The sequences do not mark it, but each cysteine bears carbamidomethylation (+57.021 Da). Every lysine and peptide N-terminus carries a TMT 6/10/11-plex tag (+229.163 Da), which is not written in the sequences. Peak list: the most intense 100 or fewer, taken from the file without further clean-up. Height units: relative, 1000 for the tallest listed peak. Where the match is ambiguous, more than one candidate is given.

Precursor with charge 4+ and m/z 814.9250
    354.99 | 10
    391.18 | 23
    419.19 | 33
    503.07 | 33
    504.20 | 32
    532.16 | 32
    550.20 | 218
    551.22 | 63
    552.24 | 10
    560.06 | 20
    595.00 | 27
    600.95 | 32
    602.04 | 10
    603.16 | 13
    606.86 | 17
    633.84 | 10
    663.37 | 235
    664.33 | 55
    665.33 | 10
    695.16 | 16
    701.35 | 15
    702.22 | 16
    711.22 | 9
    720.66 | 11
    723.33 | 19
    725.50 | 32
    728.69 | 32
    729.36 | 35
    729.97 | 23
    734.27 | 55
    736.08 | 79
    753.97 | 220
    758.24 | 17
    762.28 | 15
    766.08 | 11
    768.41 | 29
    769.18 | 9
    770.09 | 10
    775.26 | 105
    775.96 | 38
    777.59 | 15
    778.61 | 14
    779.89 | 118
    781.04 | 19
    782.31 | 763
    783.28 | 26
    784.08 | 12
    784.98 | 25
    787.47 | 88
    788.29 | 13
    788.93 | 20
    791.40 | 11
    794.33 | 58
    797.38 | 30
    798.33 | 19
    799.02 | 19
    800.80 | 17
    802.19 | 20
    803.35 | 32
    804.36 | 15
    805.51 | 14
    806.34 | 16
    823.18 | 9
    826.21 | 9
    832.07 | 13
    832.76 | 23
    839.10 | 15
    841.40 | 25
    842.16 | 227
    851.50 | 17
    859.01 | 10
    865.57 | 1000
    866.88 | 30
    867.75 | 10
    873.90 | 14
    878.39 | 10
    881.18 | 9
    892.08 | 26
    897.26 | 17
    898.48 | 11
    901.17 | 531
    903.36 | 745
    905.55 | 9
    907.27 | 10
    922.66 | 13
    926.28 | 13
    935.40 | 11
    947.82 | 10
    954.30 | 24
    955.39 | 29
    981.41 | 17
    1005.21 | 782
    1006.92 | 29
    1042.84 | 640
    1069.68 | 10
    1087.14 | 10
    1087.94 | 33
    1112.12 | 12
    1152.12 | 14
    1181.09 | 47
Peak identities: y5 = 550.20 | y6 = 663.37 | y7 = 734.27 | y9 = 954.30 | b16^2 = 901.17 | b28^3 = 1042.84 | y5-H2O = 532.16 | b15-H2O^2 = 842.16 | y5 M+1 = 551.22 | y6 M+1 = 664.33
Top hit: TTGIVMDSGDGVTHTVPIYEGYALPHAIL (confidence 0.99)
Elemental formula: C144[13C]4H231N34[15N]O45S | Precursor mass error: +0.6 ppm | Explained intensity: 28% | Bonds covered: 6 of 28 | Specificity: one end was not made by the enzyme

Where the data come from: The origin of the sample is Mus musculus. The protease used was trypsin. Fragmentation method: CID. The fragment scans are low resolution (about ±0.5 m/z).